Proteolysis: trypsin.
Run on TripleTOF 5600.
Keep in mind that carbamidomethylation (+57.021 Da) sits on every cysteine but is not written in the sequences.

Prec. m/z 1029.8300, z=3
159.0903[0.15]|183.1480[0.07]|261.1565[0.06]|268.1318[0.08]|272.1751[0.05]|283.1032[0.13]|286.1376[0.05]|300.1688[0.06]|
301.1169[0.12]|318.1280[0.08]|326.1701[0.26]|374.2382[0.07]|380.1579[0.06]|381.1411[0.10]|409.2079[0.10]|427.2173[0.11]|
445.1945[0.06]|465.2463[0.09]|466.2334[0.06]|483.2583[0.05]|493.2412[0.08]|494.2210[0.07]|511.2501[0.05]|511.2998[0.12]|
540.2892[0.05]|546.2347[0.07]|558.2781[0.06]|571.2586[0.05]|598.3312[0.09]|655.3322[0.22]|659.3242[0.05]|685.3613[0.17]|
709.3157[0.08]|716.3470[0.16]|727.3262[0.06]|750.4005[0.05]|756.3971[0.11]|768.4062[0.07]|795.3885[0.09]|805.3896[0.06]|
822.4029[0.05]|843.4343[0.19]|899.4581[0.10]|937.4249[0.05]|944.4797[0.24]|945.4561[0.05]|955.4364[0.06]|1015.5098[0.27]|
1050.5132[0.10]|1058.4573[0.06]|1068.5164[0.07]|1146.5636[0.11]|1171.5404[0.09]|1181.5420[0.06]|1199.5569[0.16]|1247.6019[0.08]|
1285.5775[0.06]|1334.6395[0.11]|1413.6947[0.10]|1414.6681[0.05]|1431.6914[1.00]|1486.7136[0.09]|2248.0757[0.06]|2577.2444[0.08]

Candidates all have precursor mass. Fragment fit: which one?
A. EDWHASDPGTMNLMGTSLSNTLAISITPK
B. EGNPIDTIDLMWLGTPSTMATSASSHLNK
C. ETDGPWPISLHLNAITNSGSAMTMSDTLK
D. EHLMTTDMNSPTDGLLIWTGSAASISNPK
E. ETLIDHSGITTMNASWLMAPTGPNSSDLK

Candidate B, EGNPIDTIDLMWLGTPSTMATSASSHLNK. Count the b and y ions that match: 0 for A, 23 for B, 3 for C, 1 for D and 5 for E.

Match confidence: 99%
Peaks accounted for: 159.09 -> immonium W, 261.16 -> y2, 268.13 -> internal-TPS-18, 272.18 -> internal-WL-28, 283.10 -> b3-18, 286.14 -> internal-TPS, 300.17 -> internal-WL, 301.12 -> b3, 318.13 -> internal-MW, 326.17 -> internal-PID, 374.24 -> y3, 380.16 -> b4-18, 381.14 -> b4-17, 427.22 -> internal-PIDT, 445.19 -> internal-DTID, 483.26 -> a5, 493.24 -> b5-18, 494.22 -> b5-17, 511.25 -> b5, 511.30 -> y4, 546.23 -> internal-DLMW, 598.33 -> y5, 655.33 -> internal-PIDTID, 685.36 -> y6, 709.32 -> b7-18, 716.35 -> y14^2, 727.33 -> b7, 756.40 -> y7, 795.39 -> y16^2, 822.40 -> b8-18, 843.43 -> y8, 937.42 -> b9-18, 944.48 -> y9, 955.44 -> b9, 1015.51 -> y10, 1050.51 -> b10-18, 1068.52 -> b10, 1146.56 -> y11, 1181.54 -> b11-18, 1199.56 -> b11, 1247.60 -> y12, 1334.64 -> y13, 1413.69 -> y14-18, 1414.67 -> y14-17, 1431.69 -> y14, 2248.08 -> y21, 2577.24 -> y24